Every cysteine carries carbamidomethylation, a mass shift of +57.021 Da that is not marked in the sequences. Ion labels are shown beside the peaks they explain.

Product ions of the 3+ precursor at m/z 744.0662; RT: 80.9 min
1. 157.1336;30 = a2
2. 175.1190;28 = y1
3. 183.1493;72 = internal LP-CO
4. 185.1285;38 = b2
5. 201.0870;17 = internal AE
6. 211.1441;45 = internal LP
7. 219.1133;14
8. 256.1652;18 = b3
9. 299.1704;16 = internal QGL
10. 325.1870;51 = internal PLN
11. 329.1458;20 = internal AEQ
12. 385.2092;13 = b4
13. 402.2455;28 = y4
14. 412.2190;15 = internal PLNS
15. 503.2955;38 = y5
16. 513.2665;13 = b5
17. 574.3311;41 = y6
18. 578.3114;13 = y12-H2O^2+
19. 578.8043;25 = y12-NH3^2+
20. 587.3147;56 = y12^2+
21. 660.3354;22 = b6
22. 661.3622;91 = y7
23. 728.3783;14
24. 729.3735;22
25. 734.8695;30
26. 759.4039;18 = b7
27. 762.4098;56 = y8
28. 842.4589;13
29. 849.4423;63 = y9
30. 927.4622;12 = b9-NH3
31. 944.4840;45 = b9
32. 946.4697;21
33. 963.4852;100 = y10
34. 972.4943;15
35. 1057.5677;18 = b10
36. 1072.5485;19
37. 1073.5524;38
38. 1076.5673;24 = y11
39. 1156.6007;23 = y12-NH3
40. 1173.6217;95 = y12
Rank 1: ALAEQFVQGLPLNSTSATGAVR [high, 99%]
Elemental formula: C97H160N28O32
Monoisotopic mass: 2229.1753 Da
Precursor mass error: +0.6 ppm
Matched intensity: 86%
Cleavages seen: 17 of 21
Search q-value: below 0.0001
Species: Myxococcus xanthus

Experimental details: Sample origin: Myxococcus xanthus DK 1622. Experimental condition: strain: DK1622 derivative. The proteins were cleaved with trypsin. MS/MS acquired on Q Exactive.